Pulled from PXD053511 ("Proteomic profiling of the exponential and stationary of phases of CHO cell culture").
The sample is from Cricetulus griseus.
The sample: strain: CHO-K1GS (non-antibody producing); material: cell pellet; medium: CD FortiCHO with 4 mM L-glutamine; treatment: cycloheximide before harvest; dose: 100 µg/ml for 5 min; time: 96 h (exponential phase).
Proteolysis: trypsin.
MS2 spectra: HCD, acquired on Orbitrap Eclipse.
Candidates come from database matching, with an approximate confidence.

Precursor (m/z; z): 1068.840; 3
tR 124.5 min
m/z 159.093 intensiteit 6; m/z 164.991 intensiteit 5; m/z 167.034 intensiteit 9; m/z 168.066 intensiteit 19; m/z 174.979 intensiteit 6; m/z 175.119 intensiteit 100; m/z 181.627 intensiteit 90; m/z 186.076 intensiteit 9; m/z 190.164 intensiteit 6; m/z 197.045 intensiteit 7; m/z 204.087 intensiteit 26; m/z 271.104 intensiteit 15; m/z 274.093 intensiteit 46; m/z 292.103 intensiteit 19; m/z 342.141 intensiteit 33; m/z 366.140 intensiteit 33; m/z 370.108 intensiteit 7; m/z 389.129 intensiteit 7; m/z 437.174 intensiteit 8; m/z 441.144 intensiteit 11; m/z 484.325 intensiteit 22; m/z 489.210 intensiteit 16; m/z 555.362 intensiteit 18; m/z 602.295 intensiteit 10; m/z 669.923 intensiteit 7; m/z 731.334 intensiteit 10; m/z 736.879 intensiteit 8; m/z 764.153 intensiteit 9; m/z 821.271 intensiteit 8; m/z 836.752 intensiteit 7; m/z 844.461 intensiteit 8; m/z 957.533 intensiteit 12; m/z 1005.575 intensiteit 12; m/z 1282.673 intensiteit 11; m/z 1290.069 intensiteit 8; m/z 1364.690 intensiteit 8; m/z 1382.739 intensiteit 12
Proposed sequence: [+27.9949]-NQAFIEMNTEEAANTMVNYYTSVAPVLR
Probability correct: 40%
Peak annotations:
- 175.12: y1 +R
- 484.33: y4 +PVL
- 555.36: y5 +A
- 1005.58: y9
- 1282.67: y11 +NY
- 271.10: b2 +[+27.9949]-NQ
- 342.14: b3 +A
- 489.21: b4 +F
- 602.30: b5 +I
- 731.33: b6 +E